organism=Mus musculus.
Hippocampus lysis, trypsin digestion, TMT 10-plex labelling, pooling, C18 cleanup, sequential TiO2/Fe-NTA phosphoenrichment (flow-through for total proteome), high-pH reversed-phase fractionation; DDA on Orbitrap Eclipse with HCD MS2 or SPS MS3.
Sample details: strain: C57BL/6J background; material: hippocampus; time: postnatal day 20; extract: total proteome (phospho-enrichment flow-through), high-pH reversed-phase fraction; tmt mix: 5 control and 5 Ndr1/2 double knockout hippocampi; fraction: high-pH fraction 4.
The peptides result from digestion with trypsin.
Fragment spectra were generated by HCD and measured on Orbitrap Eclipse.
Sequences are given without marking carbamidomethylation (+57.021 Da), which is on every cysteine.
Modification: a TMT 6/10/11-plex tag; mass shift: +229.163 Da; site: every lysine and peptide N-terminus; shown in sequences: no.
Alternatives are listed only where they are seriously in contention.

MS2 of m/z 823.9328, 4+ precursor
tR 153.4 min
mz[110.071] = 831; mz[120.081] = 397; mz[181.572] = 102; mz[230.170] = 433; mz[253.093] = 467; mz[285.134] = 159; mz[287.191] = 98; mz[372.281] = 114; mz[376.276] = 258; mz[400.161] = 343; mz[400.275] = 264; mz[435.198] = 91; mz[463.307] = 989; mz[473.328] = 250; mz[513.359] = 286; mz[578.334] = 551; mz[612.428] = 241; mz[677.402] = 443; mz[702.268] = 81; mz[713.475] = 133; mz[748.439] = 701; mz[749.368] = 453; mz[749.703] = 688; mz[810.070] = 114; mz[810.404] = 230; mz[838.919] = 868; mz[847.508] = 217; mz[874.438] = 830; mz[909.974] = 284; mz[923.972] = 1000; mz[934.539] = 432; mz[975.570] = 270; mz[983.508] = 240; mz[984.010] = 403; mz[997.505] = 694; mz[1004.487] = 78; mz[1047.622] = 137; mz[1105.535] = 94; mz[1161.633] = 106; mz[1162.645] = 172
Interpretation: GLIVTFDADRDEDAVFHDISVAVDSK
Confidence: confident
Other candidates: n/a
Matched intensity: 86%
Backbone bonds with an ion: 21 of 25
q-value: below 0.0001
Protein match: Adenylate kinase isoenzyme 5 (Ak5, Q920P5)
Position in protein: 293-318
Species: Mus musculus
Neutral mass: 3291.702 Da
Stretches of unproven order: F6-D7, R10-D13
Assigned peaks: 110.07 -> immonium H; 120.08 -> immonium F; 230.17 -> whole tag; 253.09 -> int(HD); 285.13 -> int(FH); 287.19 -> b1; 372.28 -> a2; 376.28 -> y1; 400.16 -> int(FHD); 400.28 -> b2; 463.31 -> y2; 513.36 -> b3; 578.33 -> y3; 612.43 -> b4; 677.40 -> y4; 713.48 -> b5; 748.44 -> y5; 749.37 -> b18+++; 749.70 -> y18+++; 838.92 -> b13++; 847.51 -> y6; 874.44 -> b14++; 923.97 -> b15++; 934.54 -> y7; 975.57 -> b7; 997.51 -> b16++; 1047.62 -> y8; 1161.63 -> b9; 1162.65 -> y9